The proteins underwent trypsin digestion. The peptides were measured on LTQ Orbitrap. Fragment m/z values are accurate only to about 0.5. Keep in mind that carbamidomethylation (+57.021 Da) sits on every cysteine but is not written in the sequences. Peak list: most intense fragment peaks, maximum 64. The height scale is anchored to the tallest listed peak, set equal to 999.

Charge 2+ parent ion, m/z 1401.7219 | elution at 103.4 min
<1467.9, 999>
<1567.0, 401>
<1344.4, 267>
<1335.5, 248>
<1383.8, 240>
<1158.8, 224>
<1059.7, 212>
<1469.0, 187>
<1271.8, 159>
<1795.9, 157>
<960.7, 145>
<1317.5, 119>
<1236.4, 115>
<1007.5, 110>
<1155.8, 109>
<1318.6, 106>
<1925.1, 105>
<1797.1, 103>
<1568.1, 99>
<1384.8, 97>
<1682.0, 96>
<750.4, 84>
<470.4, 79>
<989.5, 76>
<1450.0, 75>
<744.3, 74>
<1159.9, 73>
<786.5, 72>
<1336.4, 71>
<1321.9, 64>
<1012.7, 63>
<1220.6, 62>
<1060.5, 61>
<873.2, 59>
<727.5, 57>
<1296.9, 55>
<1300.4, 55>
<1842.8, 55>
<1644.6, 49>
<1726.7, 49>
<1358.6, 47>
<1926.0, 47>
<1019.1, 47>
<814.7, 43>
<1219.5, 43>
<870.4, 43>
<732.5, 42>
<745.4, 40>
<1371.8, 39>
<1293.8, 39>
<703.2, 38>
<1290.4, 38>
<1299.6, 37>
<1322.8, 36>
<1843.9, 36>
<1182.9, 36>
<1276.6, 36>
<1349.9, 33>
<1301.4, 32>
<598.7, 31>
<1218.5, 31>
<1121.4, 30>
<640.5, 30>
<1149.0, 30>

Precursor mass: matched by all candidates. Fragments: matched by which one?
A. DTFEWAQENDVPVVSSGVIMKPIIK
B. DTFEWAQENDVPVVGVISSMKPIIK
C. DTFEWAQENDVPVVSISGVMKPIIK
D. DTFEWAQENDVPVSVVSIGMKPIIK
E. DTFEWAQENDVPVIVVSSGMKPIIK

E; DTFEWAQENDVPVIVVSSGMKPIIK. Ion matches (b and y): 17 for A, 17 for B, 17 for C, 18 for D and 24 for E.

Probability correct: 99%
Annotation: y4 = 470.4, b6 = 750.4, y7 = 786.5, y9 = 960.7, b8-H2O = 989.5, b8 = 1007.5, y10 = 1059.7, b9 = 1121.4, y21++ = 1155.8, y11 = 1158.8, y11 isotope = 1159.9, b10-H2O = 1218.5, b10-NH3 = 1219.5, b10 = 1236.4, y12 = 1271.8, y23++ = 1293.8, b11-H2O = 1317.5, b11 = 1335.5, b11 isotope = 1336.4, y24++ = 1344.4, y14-H2O = 1450.0, y14 = 1467.9, y14 isotope = 1469.0, y15 = 1567.0, y15 isotope = 1568.1, y16 = 1682.0, y17 = 1795.9, y17 isotope = 1797.1, b16 = 1842.8, b16 isotope = 1843.9, y18 = 1925.1, y18 isotope = 1926.0